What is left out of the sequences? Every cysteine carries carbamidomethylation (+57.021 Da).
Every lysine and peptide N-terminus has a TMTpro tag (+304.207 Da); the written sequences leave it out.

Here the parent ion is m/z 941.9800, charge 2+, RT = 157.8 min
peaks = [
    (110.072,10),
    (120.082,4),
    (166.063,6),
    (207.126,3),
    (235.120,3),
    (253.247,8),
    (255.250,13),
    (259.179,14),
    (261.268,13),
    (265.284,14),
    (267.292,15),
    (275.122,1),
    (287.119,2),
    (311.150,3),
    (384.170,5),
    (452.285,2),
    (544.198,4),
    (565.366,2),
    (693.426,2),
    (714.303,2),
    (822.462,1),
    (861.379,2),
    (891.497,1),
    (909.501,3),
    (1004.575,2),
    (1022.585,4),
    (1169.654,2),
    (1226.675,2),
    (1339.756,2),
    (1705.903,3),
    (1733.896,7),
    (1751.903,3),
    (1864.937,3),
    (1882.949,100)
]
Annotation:
ion	m/z
imm. H	110.072
imm. F	120.082
y2	287.119
y3	384.170
b1	452.285
y4	544.198
b2	565.366
b3	693.426
y6	714.303
b4	822.462
y7	861.379
b5-H2O	891.497
b5	909.501
b6-H2O	1004.575
b6	1022.585
b7	1169.654
b8	1226.675
b9	1339.756
a12	1705.903
b12	1733.896
precursor	1882.949
Proposed peptide: FIQESIFGICPHM - confident
PTMs: only the fixed ones | Formula: C80[13C]7H132N18[15N]2O22S2 | Monoisotopic mass: 1881.9442 Da | Error: +0.7 ppm | Intensity explained: 62% | Cleavages seen: 12 of 12 | Measured neutral mass: 1881.945 Da | Peptide ends: one end was not made by the enzyme | Stretches of unproven order: none

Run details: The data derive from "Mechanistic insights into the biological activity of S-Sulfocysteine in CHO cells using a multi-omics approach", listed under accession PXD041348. organism=Cricetulus griseus. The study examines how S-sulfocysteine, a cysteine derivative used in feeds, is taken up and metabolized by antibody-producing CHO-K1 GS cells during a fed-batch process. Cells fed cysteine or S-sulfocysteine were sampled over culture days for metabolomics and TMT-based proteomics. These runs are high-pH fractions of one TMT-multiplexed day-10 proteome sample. Conditions of this sample: run type: fraction series; strain: CHO-K1 GS; material: cells; extract: tryptic peptides, high pH reversed-phase fraction; fraction: fraction 4. Enzyme: trypsin. Source instrument: timsTOF Pro.